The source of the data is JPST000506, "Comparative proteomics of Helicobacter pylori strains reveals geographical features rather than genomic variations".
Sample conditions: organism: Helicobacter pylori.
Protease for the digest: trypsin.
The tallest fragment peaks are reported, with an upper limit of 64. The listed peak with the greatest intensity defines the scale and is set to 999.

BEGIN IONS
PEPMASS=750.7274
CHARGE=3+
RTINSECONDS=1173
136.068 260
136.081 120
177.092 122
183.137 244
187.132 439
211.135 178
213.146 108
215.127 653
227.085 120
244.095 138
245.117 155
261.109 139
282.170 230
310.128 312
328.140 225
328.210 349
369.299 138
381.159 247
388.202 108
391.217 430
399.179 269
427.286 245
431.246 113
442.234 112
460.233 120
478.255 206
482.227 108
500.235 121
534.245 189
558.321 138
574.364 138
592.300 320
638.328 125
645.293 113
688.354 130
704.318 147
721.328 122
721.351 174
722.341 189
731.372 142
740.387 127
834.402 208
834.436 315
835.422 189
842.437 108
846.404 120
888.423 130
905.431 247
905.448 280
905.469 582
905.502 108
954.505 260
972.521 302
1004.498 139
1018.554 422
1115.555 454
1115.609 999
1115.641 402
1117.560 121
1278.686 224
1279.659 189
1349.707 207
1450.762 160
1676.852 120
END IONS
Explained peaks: 427.286 (b4+) | 574.364 (b5+) | 592.300 (y5+) | 704.318 (y6-NH3+) | 721.351 (y6+) | 834.436 (y7+) | 905.469 (y8+) | 1018.554 (y9+) | 1115.609 (y10+) | 1278.686 (y11+) | 1349.707 (y12+) | 1450.762 (y13+) | 1676.852 (y15+)
Hits:
#1 TLIVFPETAYPIALENSPFK: 0.99
Mods: none; Formula: C108H164N22O30; Error: -16.9 ppm; Share of listed intensity explained: 28%; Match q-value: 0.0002; Neutral mass: 2249.160 Da